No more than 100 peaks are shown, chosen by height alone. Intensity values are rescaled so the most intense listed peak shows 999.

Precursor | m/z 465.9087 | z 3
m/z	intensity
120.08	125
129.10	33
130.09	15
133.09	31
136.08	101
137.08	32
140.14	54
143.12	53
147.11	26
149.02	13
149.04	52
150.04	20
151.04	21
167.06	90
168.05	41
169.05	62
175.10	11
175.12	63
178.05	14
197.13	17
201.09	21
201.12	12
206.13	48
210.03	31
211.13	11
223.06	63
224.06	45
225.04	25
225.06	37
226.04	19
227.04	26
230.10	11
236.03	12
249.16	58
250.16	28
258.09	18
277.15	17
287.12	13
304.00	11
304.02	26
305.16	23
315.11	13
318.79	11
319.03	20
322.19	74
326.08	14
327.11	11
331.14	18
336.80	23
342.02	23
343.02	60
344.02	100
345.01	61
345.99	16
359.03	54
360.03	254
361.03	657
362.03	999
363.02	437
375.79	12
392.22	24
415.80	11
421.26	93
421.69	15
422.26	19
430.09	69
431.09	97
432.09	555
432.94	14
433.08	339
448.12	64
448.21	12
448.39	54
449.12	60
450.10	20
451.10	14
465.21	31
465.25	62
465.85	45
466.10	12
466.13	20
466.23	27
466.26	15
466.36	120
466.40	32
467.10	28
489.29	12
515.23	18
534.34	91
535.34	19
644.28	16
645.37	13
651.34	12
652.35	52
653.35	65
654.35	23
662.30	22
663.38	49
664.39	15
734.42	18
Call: LGPC[Carbamidomethyl]SFAELVFR (probable, 90%)
Monoisotopic mass: 1394.7017 Da | Matched intensity: 11% | Bond coverage: 7 of 11 | Source protein: NACHT, LRR and PYD domains-containing protein 2 (NLRP2, Q9NX02) | Position in protein: 253-264 | Organism: Homo sapiens | Precursor neutral mass: 1394.704 Da | Residues whose order the peaks leave open: L1-S5
Matched peaks: 120.08 immonium F, 143.12 a(2), 175.12 y(1), 211.13 y(3)++, 305.16 y(2)-NH3, 322.19 y(2), 421.26 y(3), 422.26 y(3) iso1, 515.23 b(5), 534.34 y(4), 535.34 y(4) iso1, 644.28 b(6)-H2O, 645.37 y(5)-H2O, 662.30 b(6), 663.38 y(5), 664.39 y(5) iso1, 734.42 y(6)

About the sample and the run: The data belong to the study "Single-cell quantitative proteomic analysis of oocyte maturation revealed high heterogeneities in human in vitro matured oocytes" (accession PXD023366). Sample: Homo sapiens. Conditions of this sample: material: oocyte (single cell); time: metaphase II; treatment: in vivo maturation. Proteolytic enzyme: trypsin. Note that the data were acquired on Q Exactive HF with HCD fragmentation.